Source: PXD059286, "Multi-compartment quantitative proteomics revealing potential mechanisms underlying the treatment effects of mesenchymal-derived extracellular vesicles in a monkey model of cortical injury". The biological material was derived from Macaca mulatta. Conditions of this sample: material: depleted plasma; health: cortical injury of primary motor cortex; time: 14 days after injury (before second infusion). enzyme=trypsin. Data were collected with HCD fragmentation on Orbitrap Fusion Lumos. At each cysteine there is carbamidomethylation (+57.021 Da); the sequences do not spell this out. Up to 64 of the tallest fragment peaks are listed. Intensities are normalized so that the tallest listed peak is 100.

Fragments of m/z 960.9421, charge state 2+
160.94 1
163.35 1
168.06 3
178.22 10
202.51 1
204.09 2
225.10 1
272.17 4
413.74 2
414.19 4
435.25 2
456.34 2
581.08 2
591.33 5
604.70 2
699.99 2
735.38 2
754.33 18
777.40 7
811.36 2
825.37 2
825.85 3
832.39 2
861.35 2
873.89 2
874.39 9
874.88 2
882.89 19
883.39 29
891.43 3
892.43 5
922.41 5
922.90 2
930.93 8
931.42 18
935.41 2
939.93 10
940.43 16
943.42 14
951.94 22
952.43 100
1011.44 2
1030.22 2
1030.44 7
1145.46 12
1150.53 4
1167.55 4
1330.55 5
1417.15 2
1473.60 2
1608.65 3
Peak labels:
ion	m/z
y2	272.17
b3	414.19
y4	591.33
b6	754.33
y6	777.40
b13++	825.37
y13++	832.39
b14++	873.89
b7-H2O	883.39
y7	891.43
parent-H2O++	951.94
parent-NH3++	952.43
b8	1030.44
y9-NH3	1150.53
y9	1167.55
b11	1330.55
Top hit: CPRPQDFENGEYRPR (99%)
Modified residues: only the fixed ones | Precursor mass error: -0.0 ppm | Bond coverage: 8 of 14 | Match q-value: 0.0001 | Observed mass: 1919.870 Da